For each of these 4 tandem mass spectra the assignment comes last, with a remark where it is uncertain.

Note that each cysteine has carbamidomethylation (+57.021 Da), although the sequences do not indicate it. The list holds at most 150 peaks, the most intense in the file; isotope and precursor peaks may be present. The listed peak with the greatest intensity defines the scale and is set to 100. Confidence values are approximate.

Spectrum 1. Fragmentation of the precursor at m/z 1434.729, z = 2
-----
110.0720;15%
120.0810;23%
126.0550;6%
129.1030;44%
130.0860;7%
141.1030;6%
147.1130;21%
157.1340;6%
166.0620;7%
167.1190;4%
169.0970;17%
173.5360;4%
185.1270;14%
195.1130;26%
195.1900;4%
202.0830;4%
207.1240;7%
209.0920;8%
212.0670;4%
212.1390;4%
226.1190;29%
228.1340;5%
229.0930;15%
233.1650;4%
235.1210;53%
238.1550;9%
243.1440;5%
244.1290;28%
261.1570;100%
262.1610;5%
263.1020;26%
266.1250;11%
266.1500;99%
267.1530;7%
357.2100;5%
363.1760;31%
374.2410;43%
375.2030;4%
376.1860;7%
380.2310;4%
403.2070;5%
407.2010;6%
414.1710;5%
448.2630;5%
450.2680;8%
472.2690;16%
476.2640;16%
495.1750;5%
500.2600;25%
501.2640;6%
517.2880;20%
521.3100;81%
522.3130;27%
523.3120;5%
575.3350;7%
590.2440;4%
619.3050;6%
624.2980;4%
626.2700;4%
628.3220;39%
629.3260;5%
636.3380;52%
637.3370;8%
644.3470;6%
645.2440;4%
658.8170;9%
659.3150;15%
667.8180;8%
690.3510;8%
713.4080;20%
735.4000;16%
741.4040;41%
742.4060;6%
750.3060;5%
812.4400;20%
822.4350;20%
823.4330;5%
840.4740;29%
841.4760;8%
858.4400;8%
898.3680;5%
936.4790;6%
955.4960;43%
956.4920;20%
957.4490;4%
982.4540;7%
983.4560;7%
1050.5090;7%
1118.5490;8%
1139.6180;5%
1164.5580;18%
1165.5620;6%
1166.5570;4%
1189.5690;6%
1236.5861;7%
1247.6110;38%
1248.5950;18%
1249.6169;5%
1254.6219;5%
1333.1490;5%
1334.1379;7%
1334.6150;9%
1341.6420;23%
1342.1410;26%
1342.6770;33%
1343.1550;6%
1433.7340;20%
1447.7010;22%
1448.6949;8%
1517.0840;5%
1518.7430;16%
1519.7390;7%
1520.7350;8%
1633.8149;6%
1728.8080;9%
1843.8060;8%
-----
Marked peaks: 110.0720 immonium H; 120.0810 immonium F; 129.1030 y1-H2O; 130.0860 y1-NH3; 147.1130 y1; 157.1340 a2; 167.1190 b2-H2O; 185.1270 b2; 243.1440 y2-H2O; 244.1290 y2-NH3; 261.1570 y2; 262.1610 y2 iso1; 266.1500 internal APP; 267.1530 internal APP iso1; 357.2100 y3-NH3; 363.1760 internal PHQ; 374.2410 y3; 375.2030 internal FLN; 376.1860 internal DFL; 403.2070 internal PAPH; 414.1710 internal ANNN; 450.2680 b5; 476.2640 internal PHQI; 495.1750 internal DYES; 500.2600 internal PPAPH; 501.2640 internal PPAPH iso1; 521.3100 y4; 522.3130 y4 iso1; 523.3120 y4 iso2; 619.3050 y5-NH3; 628.3220 internal PPAPHQ; 629.3260 internal PPAPHQ iso1; 636.3380 y5; 637.3370 y5 iso1; 644.3470 internal PAPHQI; 690.3510 internal PHQIVD; 735.4000 y6; 812.4400 b8; 822.4350 y7; 823.4330 y7 iso1; 936.4790 y8; 1050.5090 y9; 1139.6180 b11; 1164.5580 y10; 1165.5620 y10 iso1; 1166.5570 y10 iso2; 1333.1490 y24-NH3(2+); 1341.6420 y24(2+); 1342.1410 y24(2+) iso1; 1518.7430 b14; 1519.7390 b14 iso1; 1520.7350 b14 iso2
Likeliest peptide: IAPPAPHQIVDYESLANNNSVDFLNK selected as M+2
ID confidence: 85%
Other contenders: IAPPAPHQIVDYESLAN[+0.9840]NNSVDFLNK selected as M+1 (10%)
Either deamidation, or the instrument picked a heavier isotope.
Chemical formula: C128H196N34O41
Intensity explained: 55%
Backbone bonds with an ion: 15 of 25
Source protein: UTP--glucose-1-phosphate uridylyltransferase (NCU02797, Q7SEL5)
Position in protein: 97-122
Order not shown by the fragments: I1-A2, P3-A5, P6-Q8, I9-D11, Y12-S14, L15-A16

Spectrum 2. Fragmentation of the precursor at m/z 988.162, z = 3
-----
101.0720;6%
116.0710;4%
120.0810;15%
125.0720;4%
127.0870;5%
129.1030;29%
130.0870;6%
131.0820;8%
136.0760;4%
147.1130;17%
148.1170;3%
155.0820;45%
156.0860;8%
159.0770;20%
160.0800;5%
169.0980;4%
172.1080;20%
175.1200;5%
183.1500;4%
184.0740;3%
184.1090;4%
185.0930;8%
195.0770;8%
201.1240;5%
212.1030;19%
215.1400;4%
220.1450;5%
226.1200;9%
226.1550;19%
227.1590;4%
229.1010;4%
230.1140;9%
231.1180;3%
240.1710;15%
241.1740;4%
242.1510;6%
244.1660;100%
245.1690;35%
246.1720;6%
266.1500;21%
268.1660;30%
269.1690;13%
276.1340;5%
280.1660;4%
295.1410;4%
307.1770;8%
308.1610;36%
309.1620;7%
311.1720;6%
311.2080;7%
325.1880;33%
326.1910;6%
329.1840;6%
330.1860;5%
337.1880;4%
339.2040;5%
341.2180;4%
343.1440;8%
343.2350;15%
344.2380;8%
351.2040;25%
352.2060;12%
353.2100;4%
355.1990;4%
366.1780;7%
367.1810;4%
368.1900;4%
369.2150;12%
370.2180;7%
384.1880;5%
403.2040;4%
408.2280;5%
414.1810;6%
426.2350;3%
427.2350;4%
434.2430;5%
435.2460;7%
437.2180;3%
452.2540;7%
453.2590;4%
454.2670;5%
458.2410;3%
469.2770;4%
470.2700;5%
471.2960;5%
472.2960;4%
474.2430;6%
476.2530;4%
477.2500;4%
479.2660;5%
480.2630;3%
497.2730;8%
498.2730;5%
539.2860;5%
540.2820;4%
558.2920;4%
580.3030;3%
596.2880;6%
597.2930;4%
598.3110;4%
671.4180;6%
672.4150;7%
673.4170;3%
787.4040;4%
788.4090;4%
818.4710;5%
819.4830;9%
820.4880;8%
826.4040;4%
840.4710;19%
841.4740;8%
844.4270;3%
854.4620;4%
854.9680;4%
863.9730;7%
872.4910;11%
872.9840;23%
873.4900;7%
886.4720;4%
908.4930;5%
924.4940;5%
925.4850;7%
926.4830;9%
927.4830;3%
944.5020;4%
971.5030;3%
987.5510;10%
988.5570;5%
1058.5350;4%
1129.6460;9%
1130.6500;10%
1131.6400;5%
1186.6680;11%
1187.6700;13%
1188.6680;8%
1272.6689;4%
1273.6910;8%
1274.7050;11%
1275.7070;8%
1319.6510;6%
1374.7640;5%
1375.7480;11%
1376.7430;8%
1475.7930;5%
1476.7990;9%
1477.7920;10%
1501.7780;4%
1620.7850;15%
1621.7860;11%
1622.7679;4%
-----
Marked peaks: 101.0720 immonium Q; 120.0810 immonium F; 136.0760 immonium Y; 175.1200 y1; 184.1090 a2; 195.0770 b2-NH3; 212.1030 b2; 307.1770 b3-H2O; 308.1610 b3-NH3; 309.1620 b3-NH3 iso1; 325.1880 b3; 326.1910 b3 iso1; 403.2040 y4; 474.2430 y5; 840.4710 y9; 841.4740 y9 iso1; 971.5030 y10; 1058.5350 y11; 1620.7850 y17; 1621.7860 y17 iso1
Likeliest peptide: NPIPMNASLFQKPSGGTYSMPGLVAGGNR selected as M+1
ID confidence: 45%
Other contenders: NPIPMN[+0.9840]ASLFQKPSGGTYSMPGLVAGGNR (35%); NPIPMNASLFQ[+0.9840]KPSGGTYSMPGLVAGGNR (5%)
Either deamidation, or the instrument picked a heavier isotope.
Source protein: TATA-binding protein-associated factor mot1 (crf8-1, U9W3M5)
Position in protein: 675-703

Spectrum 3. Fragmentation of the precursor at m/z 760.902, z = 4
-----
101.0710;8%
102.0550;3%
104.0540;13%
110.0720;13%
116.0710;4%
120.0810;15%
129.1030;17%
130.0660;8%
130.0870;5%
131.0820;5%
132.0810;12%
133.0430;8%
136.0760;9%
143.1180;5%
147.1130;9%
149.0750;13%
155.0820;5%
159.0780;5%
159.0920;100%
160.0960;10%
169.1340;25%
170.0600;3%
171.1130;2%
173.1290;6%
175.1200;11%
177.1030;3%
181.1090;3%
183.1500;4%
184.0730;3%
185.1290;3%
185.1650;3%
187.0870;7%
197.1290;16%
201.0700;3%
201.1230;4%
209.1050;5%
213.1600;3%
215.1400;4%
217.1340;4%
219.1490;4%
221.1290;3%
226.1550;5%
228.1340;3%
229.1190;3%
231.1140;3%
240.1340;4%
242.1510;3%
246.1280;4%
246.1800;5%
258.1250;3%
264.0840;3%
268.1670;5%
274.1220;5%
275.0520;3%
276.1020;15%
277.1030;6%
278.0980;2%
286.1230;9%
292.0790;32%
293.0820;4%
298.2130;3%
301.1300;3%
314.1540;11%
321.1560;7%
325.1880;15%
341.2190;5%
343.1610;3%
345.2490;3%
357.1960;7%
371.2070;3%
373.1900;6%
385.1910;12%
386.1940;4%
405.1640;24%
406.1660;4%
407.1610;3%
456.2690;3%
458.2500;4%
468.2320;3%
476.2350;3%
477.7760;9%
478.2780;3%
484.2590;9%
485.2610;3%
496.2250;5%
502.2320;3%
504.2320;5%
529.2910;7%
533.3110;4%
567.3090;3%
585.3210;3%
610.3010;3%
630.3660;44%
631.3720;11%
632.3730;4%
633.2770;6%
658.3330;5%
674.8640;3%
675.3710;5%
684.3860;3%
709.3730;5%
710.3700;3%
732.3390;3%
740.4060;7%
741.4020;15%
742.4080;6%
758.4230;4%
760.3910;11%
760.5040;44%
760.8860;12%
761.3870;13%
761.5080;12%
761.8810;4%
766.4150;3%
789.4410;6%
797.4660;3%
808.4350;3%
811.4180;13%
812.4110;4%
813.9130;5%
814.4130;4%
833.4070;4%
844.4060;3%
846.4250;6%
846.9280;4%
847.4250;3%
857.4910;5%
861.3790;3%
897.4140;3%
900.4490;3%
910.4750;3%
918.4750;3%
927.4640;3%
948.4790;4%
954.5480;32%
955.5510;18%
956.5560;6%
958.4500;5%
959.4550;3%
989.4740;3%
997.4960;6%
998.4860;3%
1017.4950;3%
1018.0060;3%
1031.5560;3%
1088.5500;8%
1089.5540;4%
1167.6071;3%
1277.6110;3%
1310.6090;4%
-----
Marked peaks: 101.0710 immonium Q; 102.0550 immonium E; 104.0540 immonium M; 129.1030 y1-H2O; 130.0870 y1-NH3; 131.0820 internal AS-CO; 133.0430 immonium C(cam); 143.1180 internal VA-CO; 147.1130 y1; 155.0820 internal PG; 159.0780 internal AS; 159.0920 immonium W; 160.0960 immonium W iso1; 169.1340 internal VP-CO; 171.1130 internal VA; 173.1290 y3(2+); 185.1650 internal LV-CO; 197.1290 internal VP; 201.1230 internal VE-CO; 213.1600 internal LV; 226.1550 internal PK; 228.1340 internal VQ; 229.1190 internal VE; 246.1280 internal CL-CO; 246.1800 y2; 258.1250 internal AW; 264.0840 a2; 268.1670 internal PVA; 274.1220 internal CL; 286.1230 internal PGM; 292.0790 b2; 293.0820 b2 iso1; 325.1880 internal PVQ; 345.2490 y3; 371.2070 y7-NH3(2+); 373.1900 internal CLV; 385.1910 internal PGMV; 386.1940 internal PGMV iso1; 405.1640 b3; 406.1660 b3 iso1; 476.2350 a4; 477.7760 y9(2+); 478.2780 y9(2+) iso1; 484.2590 internal PGMVV; 485.2610 internal PGMVV iso1; 502.2320 internal CLVE; 504.2320 b4; 533.3110 y5; 610.3010 internal PVQPGM; 630.3660 y6; 631.3720 y6 iso1; 632.3730 y6 iso2; 633.2770 b5; 732.3390 b6; 741.4020 y7-NH3; 742.4080 y7-NH3 iso1; 758.4230 y7; 857.4910 y8; 861.3790 b7; 954.5480 y9; 955.5510 y9 iso1; 956.5560 y9 iso2; 989.4740 b8; 1088.5500 b9; 1089.5540 b9 iso1
Likeliest peptide: MCLVEVEKVPKPVASCAWPVQPGMVVK selected as M+2
ID confidence: 99%
Chemical formula: C136H224N34O36S4
Intensity explained: 56%
Backbone bonds with an ion: 16 of 26
Source protein: NADH-ubiquinone oxidoreductase 78 kDa subunit, mitochondrial (nuo78, P24918)
Position in protein: 81-107
Order not shown by the fragments: M1-C2, P10-W18, G23-M24

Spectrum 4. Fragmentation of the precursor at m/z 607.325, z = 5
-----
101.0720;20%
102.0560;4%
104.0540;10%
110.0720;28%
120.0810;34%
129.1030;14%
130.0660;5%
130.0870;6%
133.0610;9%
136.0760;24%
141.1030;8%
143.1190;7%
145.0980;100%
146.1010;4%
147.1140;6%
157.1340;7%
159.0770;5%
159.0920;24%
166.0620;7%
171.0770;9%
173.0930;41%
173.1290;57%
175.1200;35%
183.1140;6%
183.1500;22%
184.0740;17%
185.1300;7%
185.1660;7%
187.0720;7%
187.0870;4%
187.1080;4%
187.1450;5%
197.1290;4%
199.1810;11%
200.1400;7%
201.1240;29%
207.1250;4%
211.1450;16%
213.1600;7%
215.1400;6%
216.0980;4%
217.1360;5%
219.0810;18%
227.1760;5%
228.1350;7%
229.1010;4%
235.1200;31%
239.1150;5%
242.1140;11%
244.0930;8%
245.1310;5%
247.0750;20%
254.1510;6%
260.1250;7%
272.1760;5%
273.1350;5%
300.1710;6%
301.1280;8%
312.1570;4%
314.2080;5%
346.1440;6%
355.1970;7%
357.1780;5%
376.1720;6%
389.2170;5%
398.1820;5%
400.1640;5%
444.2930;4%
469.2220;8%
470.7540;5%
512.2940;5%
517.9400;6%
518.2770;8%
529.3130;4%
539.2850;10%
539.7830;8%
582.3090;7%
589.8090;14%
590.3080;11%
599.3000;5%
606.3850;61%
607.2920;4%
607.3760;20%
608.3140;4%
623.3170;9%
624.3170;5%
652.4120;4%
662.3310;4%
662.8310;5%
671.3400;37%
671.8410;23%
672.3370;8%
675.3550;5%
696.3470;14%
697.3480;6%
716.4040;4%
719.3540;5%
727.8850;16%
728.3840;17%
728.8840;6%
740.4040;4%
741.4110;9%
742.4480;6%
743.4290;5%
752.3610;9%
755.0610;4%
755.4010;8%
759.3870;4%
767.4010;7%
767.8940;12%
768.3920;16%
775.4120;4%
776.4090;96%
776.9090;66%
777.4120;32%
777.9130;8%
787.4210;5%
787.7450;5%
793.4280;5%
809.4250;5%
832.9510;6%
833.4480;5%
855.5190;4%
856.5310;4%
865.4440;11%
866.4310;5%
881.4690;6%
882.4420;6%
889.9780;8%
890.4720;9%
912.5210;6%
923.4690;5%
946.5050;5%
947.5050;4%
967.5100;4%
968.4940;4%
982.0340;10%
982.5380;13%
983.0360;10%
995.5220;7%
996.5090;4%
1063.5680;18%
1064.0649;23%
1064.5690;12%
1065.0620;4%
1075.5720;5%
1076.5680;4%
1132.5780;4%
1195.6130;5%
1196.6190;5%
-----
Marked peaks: 110.0720 immonium H; 120.0810 immonium F; 136.0760 immonium Y; 145.0980 a2; 146.1010 a2 iso1; 157.1340 internal AL-CO; 159.0770 internal AS; 159.0920 immonium W; 173.0930 b2; 173.1290 internal SL-CO; 175.1200 y1; 183.1140 internal SL-H2O; 183.1500 internal LP-CO; 185.1300 internal AL; 199.1810 internal LL-CO; 200.1400 internal LN-CO; 201.1240 internal SL; 207.1250 internal PH-CO; 211.1450 internal LP; 227.1760 internal LL; 228.1350 internal LN; 235.1200 internal PH; 239.1150 internal TH; 242.1140 b3-H2O; 260.1250 b3; 272.1760 internal LW-CO; 273.1350 internal HY-CO; 300.1710 internal LW; 301.1280 internal HY; 314.2080 internal SLL; 355.1970 b4-H2O; 398.1820 internal PHY; 469.2220 internal PHYA; 470.7540 y7(2+); 512.2940 y4-NH3; 517.9400 y12(3+); 518.2770 internal YPTR; 539.2850 y8(2+); 539.7830 y8(2+) iso1; 582.3090 internal PHYAL; 589.8090 y9(2+); 590.3080 y9(2+) iso1; 662.3310 y10-H2O(2+); 662.8310 y10-NH3(2+); 671.3400 y10(2+); 671.8410 y10(2+) iso1; 672.3370 y10(2+) iso2; 675.3550 y5-NH3; 696.3470 internal PHYALN; 697.3480 internal PHYALN iso1; 727.8850 y11(2+); 728.3840 y11(2+) iso1; 728.8840 y11(2+) iso2; 755.0610 y18(3+); 755.4010 y18(3+) iso1; 759.3870 internal PLYTHF; 767.4010 y12-H2O(2+); 767.8940 y12-NH3(2+); 768.3920 y12-NH3(2+) iso1; 776.4090 y12(2+); 776.9090 y12(2+) iso1; 777.4120 y12(2+) iso2; 777.9130 y12(2+) iso3; 787.4210 y19(3+); 793.4280 y6; 832.9510 y13(2+); 833.4480 y13(2+) iso1; 881.4690 y14-NH3(2+); 889.9780 y14(2+); 890.4720 y14(2+) iso1; 923.4690 y7-NH3; 946.5050 y15(2+); 982.0340 y16(2+); 982.5380 y16(2+) iso1; 983.0360 y16(2+) iso2; 1063.5680 y17(2+); 1064.0649 y17(2+) iso1; 1064.5690 y17(2+) iso2; 1065.0620 y17(2+) iso3
Likeliest peptide: TASLLWPHYALNLPLYTHFTYPTRR selected as M+1
ID confidence: 99%
Chemical formula: C145H211N37O35
Intensity explained: 69%
Backbone bonds with an ion: 17 of 24
Source protein: Cell wall biogenesis protein phosphatase Ssd1 (gul-1, Q1K842)
Position in protein: 1036-1060
Order not shown by the fragments: T1-A2, L4-W6, T20-R24

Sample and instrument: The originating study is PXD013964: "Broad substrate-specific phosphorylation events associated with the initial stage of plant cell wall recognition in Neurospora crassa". Species of origin: Neurospora crassa. Experimental condition: strain: FGSC 2489; genotype: wild type; medium: Vogel's salts, pre-grown on 2% sucrose; treatment: cellobiose; dose: 0.5%; time: 2 minute. Protein digestion was performed with trypsin. Instrument of acquisition: Q Exactive.